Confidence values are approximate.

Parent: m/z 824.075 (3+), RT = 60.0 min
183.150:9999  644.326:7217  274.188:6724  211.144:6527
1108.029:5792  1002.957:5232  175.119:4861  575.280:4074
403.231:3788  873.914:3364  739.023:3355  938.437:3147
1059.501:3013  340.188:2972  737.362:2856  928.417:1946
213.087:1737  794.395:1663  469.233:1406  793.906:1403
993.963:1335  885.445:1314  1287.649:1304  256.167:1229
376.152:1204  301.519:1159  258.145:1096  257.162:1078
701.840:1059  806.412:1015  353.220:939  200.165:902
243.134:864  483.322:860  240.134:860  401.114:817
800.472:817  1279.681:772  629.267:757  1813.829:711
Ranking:
1) AALPLEEC(+57.02)LADGWVVRDGDEVR, probability 0.99
PTMs: carbamidomethylation on C8
Elemental formula: C106H168N30O36S
Bond coverage: 13 of 21
Order not shown by the fragments: A1-L3, G12-D17, G18-D19
Peak assignments: y1 175.119, y2 274.188, y3 403.231, y5 575.280, y11 1287.649, y11^2 644.326, y12^2 701.840, y13^2 737.362, y14^2 793.906, y15^2 873.914, y16^2 938.437, y17^2 1002.957, y18^2 1059.501, y19^2 1108.029, y19^3 739.023, b3 256.167, b4 353.220, y2-17 257.162, y17-18^2 993.963, int(LP-28) 183.150, int(LP) 211.144, int(LE) 243.134, int(PLE) 340.188, int(PLEE) 469.233

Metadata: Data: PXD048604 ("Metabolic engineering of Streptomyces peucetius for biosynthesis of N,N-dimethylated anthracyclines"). The sample originates from Streptomyces peucetius subsp. caesius. The industrial Streptomyces peucetius strain G001 was engineered with aclarubicin and rhodomycin pathway genes and a dnrS deletion to produce N,N-dimethylated anthracyclines. Label-free quantitative proteomics of the engineered strain MAG304, grown in E1 medium and harvested after 2, 3 or 4 days, was used to check whether the P450 DoxA is abundant enough. The digestion used trypsin. These are HCD spectra acquired on Q Exactive HF.